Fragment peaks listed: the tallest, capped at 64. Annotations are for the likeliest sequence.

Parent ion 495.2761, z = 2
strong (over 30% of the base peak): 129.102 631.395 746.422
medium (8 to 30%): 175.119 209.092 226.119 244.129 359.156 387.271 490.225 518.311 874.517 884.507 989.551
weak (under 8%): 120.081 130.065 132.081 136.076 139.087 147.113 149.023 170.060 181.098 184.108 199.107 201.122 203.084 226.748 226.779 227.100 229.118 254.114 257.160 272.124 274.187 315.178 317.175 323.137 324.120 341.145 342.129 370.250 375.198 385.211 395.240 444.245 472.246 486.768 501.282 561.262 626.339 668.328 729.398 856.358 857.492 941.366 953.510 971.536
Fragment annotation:
| m/z | ion |
|---|---|
| 175.119 | y1 |
| 201.122 | int. DL-28 |
| 226.119 | b2-18 |
| 227.100 | b2-17 |
| 229.118 | int. DL |
| 244.129 | b2 |
| 257.160 | y2-17 |
| 274.187 | y2 |
| 341.145 | b3-18 |
| 342.129 | b3-17 |
| 359.156 | b3 |
| 387.271 | y3 |
| 501.282 | y4-17 |
| 518.311 | y4 |
| 631.395 | y5 |
| 729.398 | y6-17 |
| 746.422 | y6 |
| 857.492 | y7-17 |
| 874.517 | y7 |
Call: DKDLMLVR
Est. probability: 99%
Modified residues: none
Formula: C42H76N12O13S
Calculated mass: 988.5376 Da
Bond coverage: 7 of 7
Peptide ends: one end was not made by the enzyme
Residues whose order the peaks leave open: none

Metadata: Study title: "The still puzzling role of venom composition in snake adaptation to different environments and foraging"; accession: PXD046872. Venoms from five sympatric pit viper species (Bothrocophias hyoprora, Bothrops taeniatus, Bothrops bilineatus smaragdinus, Bothrops brazili, Bothrops atrox) collected in the wild in the Amazon rainforest were compared. The aim was to see whether venom composition relates to arboreal versus terrestrial habitat or to species dispersal. Venom gland transcriptomes served as the database for shotgun proteomics of venoms pooled per species, each injected three times. Experimental condition: material: venom (pooled per species); extract: in-solution tryptic digest (FASP); setting: wild-caught, Amazon rainforest. Digested with trypsin. Analysis was carried out on Orbitrap Exploris 480.